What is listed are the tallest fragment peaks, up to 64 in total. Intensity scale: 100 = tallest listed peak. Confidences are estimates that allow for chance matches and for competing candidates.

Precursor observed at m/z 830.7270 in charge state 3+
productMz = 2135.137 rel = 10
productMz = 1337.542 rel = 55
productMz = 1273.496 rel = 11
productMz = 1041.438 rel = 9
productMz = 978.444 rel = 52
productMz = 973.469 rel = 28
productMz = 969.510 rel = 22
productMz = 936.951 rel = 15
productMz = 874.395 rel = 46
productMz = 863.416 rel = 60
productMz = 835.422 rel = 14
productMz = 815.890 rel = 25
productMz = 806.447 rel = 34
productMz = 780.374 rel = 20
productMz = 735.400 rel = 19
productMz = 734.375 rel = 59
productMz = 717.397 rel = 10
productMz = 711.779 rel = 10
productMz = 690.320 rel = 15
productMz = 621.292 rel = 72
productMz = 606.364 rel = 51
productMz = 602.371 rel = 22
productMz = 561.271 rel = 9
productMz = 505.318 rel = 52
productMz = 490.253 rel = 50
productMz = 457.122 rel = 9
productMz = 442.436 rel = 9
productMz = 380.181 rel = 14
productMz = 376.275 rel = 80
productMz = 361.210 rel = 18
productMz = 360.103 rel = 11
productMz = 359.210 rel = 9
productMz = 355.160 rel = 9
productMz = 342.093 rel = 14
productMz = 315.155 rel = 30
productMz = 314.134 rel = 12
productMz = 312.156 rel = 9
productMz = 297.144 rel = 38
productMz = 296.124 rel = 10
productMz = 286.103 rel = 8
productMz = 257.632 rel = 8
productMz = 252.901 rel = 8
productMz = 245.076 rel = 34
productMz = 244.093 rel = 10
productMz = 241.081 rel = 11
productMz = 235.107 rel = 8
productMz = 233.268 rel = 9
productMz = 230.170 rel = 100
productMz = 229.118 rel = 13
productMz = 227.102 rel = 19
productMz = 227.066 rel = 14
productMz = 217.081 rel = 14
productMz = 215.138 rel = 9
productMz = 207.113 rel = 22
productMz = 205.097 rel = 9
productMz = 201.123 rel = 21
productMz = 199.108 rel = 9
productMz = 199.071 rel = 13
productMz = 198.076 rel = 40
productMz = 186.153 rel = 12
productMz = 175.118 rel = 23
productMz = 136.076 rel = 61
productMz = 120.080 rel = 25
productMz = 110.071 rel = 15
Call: [+229.1629]-MQ[+0.9840]MLEDEDDLAYAETEK[+229.1629] (0.99)
Modifications: a TMT 6/10/11-plex tag on the N-terminus, deamidation on Q2 and a TMT 6/10/11-plex tag on K17
Explained intensity: 62%
Backbone bonds with an ion: 13 of 16
Species: Homo sapiens
Neutral mass: 2489.159 Da
Order taken from the database: E7-D9, L10-A11
Assigned peaks:
productMz = 2135.137 rel = 10 id = none
productMz = 1337.542 rel = 55 id = b9
productMz = 1273.496 rel = 11 id = none
productMz = 1041.438 rel = 9 id = none
productMz = 978.444 rel = 52 id = b6
productMz = 973.469 rel = 28 id = none
productMz = 969.510 rel = 22 id = y6
productMz = 936.951 rel = 15 id = none
productMz = 874.395 rel = 46 id = none
productMz = 863.416 rel = 60 id = b5
productMz = 835.422 rel = 14 id = a5
productMz = 815.890 rel = 25 id = none
productMz = 806.447 rel = 34 id = y5
productMz = 780.374 rel = 20 id = none
productMz = 735.400 rel = 19 id = y4
productMz = 734.375 rel = 59 id = b4
productMz = 717.397 rel = 10 id = y4-H2O
productMz = 711.779 rel = 10 id = none
productMz = 690.320 rel = 15 id = none
productMz = 621.292 rel = 72 id = b3
productMz = 606.364 rel = 51 id = y3
productMz = 602.371 rel = 22 id = none
productMz = 561.271 rel = 9 id = none
productMz = 505.318 rel = 52 id = y2
productMz = 490.253 rel = 50 id = b2
productMz = 457.122 rel = 9 id = none
productMz = 442.436 rel = 9 id = none
productMz = 380.181 rel = 14 id = none
productMz = 376.275 rel = 80 id = y1
productMz = 361.210 rel = 18 id = b1
productMz = 360.103 rel = 11 id = int. DED
productMz = 359.210 rel = 9 id = none
productMz = 355.160 rel = 9 id = none
productMz = 342.093 rel = 14 id = int. DED-H2O
productMz = 315.155 rel = 30 id = none
productMz = 314.134 rel = 12 id = none
productMz = 312.156 rel = 9 id = none
productMz = 297.144 rel = 38 id = none
productMz = 296.124 rel = 10 id = none
productMz = 286.103 rel = 8 id = none
productMz = 257.632 rel = 8 id = none
productMz = 252.901 rel = 8 id = none
productMz = 245.076 rel = 34 id = int. ED
productMz = 244.093 rel = 10 id = none
productMz = 241.081 rel = 11 id = none
productMz = 235.107 rel = 8 id = int. AY
productMz = 233.268 rel = 9 id = none
productMz = 230.170 rel = 100 id = intact tag
productMz = 229.118 rel = 13 id = int. DL
productMz = 227.102 rel = 19 id = none
productMz = 227.066 rel = 14 id = int. ED-H2O
productMz = 217.081 rel = 14 id = int. ED-CO
productMz = 215.138 rel = 9 id = none
productMz = 207.113 rel = 22 id = int. AY-CO
productMz = 205.097 rel = 9 id = none
productMz = 201.123 rel = 21 id = int. DL-CO
productMz = 199.108 rel = 9 id = none
productMz = 199.071 rel = 13 id = none
productMz = 198.076 rel = 40 id = none
productMz = 186.153 rel = 12 id = none
productMz = 175.118 rel = 23 id = none
productMz = 136.076 rel = 61 id = imm Y
productMz = 120.080 rel = 25 id = none
productMz = 110.071 rel = 15 id = none

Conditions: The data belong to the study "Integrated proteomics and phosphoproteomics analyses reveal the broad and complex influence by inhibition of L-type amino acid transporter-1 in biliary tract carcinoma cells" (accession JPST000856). Sample origin: Homo sapiens. The sample: strain: HuCCT1; material: biliary tract cancer cells; extract: whole proteome. Proteins were proteolysed with trypsin. MS instrument: Q Exactive.